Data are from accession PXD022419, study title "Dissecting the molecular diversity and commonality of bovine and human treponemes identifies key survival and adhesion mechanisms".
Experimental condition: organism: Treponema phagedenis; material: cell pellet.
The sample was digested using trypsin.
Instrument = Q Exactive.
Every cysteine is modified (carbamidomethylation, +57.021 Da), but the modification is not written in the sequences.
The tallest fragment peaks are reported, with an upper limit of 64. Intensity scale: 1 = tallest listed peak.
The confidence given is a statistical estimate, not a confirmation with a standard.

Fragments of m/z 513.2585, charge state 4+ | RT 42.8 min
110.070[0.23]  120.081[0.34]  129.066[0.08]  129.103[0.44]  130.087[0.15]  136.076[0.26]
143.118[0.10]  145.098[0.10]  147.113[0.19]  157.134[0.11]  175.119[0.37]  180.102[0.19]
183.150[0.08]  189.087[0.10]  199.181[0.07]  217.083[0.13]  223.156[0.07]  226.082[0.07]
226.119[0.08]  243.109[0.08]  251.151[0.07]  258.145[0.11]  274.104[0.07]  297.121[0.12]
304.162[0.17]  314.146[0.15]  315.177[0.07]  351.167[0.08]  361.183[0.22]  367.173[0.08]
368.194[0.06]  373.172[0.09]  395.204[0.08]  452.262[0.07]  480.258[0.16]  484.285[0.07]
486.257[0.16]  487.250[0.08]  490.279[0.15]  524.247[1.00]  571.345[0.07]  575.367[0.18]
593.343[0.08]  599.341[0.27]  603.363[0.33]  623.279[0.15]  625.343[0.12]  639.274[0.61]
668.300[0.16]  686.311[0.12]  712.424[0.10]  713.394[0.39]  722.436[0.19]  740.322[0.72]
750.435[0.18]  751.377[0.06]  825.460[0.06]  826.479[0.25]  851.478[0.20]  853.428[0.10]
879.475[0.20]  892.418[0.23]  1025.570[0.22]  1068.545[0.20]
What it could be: {"ALVKDETNEIADKFGDER": "weak, 60%", "something unlisted": "weak, 40%"}
Observed mass: 2049.005 Da
Fragment ions: 175.12 y1, 120.08 immonium F, 304.16 y2, 623.28 y5, 157.13 a2, 853.43 b8-H2O, 751.38 y6
Another precursor seems to contribute: DKEIILLGTAHISK/3 at m/z 513.31, with 147.11 y1, 373.17 b3, 484.29 y4, 486.26 b4, 599.34 b5, 712.42 b6, 713.39 y7, 826.48 y8